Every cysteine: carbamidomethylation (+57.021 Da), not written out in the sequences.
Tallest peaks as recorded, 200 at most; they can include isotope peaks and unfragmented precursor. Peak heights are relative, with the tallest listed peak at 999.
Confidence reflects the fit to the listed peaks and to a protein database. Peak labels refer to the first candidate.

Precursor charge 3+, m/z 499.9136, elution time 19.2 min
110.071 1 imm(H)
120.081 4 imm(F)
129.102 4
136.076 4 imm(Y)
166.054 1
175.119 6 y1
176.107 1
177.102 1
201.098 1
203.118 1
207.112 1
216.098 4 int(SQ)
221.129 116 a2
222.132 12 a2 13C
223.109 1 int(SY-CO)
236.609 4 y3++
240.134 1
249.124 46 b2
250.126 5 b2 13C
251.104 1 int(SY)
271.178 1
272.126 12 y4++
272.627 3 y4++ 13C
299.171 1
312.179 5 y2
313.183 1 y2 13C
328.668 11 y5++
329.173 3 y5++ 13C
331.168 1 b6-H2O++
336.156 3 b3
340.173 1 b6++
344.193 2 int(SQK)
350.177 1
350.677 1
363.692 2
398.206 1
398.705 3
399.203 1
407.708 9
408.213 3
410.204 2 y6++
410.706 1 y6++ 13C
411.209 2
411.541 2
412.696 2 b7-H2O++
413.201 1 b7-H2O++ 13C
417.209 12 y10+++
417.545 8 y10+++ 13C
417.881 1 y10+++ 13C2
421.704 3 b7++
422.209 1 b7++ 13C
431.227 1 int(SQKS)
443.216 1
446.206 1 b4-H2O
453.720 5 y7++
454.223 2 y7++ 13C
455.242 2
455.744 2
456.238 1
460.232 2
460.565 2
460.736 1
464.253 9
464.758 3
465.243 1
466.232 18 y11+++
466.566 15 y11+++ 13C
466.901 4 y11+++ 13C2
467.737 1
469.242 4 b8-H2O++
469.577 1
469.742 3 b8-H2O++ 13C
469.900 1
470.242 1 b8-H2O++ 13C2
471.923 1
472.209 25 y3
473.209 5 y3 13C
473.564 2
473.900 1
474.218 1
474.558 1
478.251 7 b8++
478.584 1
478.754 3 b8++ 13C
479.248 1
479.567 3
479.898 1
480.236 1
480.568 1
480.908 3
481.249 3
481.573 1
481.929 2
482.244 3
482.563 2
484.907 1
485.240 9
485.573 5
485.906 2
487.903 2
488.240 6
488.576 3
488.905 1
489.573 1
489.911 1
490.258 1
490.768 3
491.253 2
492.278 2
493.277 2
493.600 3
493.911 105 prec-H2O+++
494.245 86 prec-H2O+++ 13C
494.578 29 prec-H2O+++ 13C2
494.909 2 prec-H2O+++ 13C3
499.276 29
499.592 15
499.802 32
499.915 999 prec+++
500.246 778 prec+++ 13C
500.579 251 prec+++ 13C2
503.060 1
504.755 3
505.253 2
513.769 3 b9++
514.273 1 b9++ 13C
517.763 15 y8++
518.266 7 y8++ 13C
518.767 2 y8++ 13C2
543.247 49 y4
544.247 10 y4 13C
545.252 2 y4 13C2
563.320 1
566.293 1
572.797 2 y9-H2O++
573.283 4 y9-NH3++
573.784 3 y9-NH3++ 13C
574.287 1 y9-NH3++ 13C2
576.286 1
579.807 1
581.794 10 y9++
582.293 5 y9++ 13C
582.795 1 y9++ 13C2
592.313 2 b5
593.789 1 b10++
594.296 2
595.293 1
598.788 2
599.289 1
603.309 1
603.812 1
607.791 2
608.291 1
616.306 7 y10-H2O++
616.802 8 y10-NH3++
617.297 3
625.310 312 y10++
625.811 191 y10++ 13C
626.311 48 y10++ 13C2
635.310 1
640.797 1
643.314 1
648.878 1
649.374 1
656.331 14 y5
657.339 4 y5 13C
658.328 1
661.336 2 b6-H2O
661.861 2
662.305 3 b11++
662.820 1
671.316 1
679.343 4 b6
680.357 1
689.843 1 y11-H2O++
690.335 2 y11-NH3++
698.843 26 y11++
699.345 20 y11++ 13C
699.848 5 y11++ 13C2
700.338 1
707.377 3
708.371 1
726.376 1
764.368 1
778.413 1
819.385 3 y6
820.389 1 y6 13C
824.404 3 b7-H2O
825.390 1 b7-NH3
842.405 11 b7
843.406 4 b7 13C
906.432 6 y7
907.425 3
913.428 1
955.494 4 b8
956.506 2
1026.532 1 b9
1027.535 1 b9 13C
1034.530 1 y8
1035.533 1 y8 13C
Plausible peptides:
#1 TFSQKSYLACHR (99%)
Molecular formula: C65H100N20O19S
Theoretical neutral mass: 1496.7194 Da
Precursor error: -0.3 ppm
Share of listed intensity explained: 93%
Bond coverage: 11 of 11
Precursor neutral mass: 1496.719 Da

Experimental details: Sample conditions: run type: standard. Fragmentation was carried out by HCD. Material: synthetic peptides.